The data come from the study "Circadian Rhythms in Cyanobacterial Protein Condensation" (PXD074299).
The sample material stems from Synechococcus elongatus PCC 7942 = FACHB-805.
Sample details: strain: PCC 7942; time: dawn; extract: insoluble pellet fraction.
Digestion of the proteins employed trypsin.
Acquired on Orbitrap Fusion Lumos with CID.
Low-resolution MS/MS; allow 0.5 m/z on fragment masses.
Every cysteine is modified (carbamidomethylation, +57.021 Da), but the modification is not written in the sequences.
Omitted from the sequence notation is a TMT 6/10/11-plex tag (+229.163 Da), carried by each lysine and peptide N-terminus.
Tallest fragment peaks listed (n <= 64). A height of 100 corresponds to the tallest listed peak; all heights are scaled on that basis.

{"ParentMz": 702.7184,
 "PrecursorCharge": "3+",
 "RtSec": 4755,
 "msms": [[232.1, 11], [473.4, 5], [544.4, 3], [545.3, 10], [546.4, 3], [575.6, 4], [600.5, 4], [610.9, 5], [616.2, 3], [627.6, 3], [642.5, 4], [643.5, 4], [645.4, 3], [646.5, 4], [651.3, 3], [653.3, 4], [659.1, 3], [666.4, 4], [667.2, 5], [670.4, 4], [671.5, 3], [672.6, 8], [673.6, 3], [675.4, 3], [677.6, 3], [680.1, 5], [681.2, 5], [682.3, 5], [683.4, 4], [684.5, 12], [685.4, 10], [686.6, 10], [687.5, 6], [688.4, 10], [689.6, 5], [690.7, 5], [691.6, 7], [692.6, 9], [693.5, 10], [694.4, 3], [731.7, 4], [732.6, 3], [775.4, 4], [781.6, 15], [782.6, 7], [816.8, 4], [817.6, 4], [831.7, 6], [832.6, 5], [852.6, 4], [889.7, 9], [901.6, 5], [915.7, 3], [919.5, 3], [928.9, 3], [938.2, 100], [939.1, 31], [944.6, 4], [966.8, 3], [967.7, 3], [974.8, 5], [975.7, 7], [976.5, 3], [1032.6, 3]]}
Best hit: VTDTEGSLLLTFRPDGR (99%)
Mods: only the fixed ones; Chemical formula: C89[13C]4H153N24[15N]O30; Error: +0.7 ppm; Explained intensity: 37%; Bonds covered: 7 of 16; Protein match: Serine phosphatase (SEB0053, Q8GIR9); Protein positions: 74-90; Observed mass: 2105.133 Da; Stretches of unproven order: T2-D3, T4-E5, G6-S7, L9-F12, R13-D15, G16-R17
Ions assigned: [(232.1, "y2"), (545.3, "b3"), (546.4, "b3 isotope"), (600.5, "y5"), (666.4, "y12++"), (775.4, "b5"), (781.6, "y14++"), (889.7, "y16++"), (919.5, "b7"), (938.2, "b15++"), (1032.6, "b8")]